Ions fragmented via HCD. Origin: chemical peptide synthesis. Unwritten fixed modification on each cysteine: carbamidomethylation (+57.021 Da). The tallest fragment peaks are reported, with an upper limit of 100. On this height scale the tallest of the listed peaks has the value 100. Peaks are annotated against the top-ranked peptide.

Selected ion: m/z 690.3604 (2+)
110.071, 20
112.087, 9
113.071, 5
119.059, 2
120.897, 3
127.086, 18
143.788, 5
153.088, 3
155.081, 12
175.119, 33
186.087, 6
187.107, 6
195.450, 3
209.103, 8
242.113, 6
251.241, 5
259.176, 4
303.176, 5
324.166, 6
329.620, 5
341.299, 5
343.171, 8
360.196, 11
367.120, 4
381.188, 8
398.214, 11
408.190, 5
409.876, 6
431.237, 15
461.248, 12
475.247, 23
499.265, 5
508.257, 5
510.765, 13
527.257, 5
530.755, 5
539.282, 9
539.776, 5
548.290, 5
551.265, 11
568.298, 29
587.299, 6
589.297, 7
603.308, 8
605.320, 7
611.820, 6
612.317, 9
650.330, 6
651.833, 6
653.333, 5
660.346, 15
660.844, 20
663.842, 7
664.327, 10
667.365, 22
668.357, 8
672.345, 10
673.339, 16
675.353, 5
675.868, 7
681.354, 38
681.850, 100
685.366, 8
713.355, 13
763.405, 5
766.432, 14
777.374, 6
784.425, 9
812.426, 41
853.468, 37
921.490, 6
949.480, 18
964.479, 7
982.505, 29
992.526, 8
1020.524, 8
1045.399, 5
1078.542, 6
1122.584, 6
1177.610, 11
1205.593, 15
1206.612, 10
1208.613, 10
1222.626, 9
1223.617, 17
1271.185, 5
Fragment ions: imm. H (110.071), imm. R-NH3 (112.087), a2 (127.086), b2 (155.081), y1 (175.119), int GQ (186.087), int SV (187.107), int HA (209.103), b3 (242.113), y2 (303.176), y3-NH3 (343.171), y3 (360.196), b4-NH3 (381.188), b4 (398.214), y4 (431.237), b9^2 (475.247), a5 (499.265), b10^2 (510.765), b5 (527.257), b11-NH3^2 (530.755), b11^2 (539.282), y5-NH3 (551.265), y5 (568.298), b12^2 (603.308), y6-NH3 (650.330), y12-NH3^2 (653.333), y6 (667.365), parent-H2O^2 (681.354), parent-NH3^2 (681.850), a7 (685.366), b7 (713.355), y7 (766.432), b8 (812.426), y8 (853.468), a9 (921.490), b9 (949.480), y9-H2O (964.479), y9 (982.505), a10 (992.526), b10 (1020.524), a12 (1177.610), b12 (1205.593), y11-NH3 (1208.613)
Rank 1: GPSRESVVHAGQR (prob. 0.99)
Modified residues: none; Chemical formula: C56H94N22O19; Mass error: -0.2 ppm; Matched intensity: 69%